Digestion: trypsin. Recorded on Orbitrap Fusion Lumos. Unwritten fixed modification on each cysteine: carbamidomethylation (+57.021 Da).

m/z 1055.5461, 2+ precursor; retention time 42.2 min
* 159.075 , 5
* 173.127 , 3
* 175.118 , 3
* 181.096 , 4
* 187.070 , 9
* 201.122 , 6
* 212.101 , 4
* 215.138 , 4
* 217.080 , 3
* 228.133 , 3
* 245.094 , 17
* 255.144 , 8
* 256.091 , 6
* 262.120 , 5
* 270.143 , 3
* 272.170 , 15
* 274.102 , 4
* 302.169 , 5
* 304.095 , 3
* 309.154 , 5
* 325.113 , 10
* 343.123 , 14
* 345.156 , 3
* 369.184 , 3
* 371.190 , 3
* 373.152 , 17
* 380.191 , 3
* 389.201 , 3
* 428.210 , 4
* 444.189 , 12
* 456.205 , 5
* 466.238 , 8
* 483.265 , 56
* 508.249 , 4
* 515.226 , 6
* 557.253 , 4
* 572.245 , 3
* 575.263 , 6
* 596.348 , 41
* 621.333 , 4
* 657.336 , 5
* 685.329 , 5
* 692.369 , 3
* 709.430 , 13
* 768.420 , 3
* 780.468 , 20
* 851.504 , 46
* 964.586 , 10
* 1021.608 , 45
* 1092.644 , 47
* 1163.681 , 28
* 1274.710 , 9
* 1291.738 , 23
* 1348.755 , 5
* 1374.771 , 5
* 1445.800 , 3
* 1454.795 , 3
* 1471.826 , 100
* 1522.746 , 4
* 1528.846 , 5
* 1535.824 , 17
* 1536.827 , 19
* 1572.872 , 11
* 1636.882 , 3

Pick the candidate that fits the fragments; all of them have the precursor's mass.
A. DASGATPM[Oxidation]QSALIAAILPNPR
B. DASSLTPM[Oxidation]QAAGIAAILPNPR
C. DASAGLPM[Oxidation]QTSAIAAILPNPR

DASSLTPM[Oxidation]QAAGIAAILPNPR, listed as B.

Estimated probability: 99%
Fragment annotation: a2 = 159.075, int SL-CO = 173.127, y1 = 175.118, b2 = 187.070, int SL = 201.122, int PN = 212.101, int LT = 215.138, int PM[Oxidation] = 245.094, y2-NH3 = 255.144, b3-H2O = 256.091, y2 = 272.170, b3 = 274.102, int SLT = 302.169, int PNP = 309.154, b4-H2O = 343.123, y3-NH3 = 369.184, int PM[Oxidation]Q = 373.152, int SSLT = 389.201, int PM[Oxidation]QA = 444.189, b5-H2O = 456.205, y4-NH3 = 466.238, y4 = 483.265, int PM[Oxidation]QAA = 515.226, b6-H2O = 557.253, int PM[Oxidation]QAAG = 572.245, b6 = 575.263, y5 = 596.348, y6 = 709.430, y15^2 = 768.420, y7 = 780.468, y8 = 851.504, y9 = 964.586, y10 = 1021.608, y11 = 1092.644, y12 = 1163.681, y13-NH3 = 1274.710, y13 = 1291.738, y14-CH4SO = 1374.771, y15-CH4SO = 1471.826, y15 = 1535.824, y15 M+1 = 1536.827, y16-CH4SO = 1572.872, y16 = 1636.882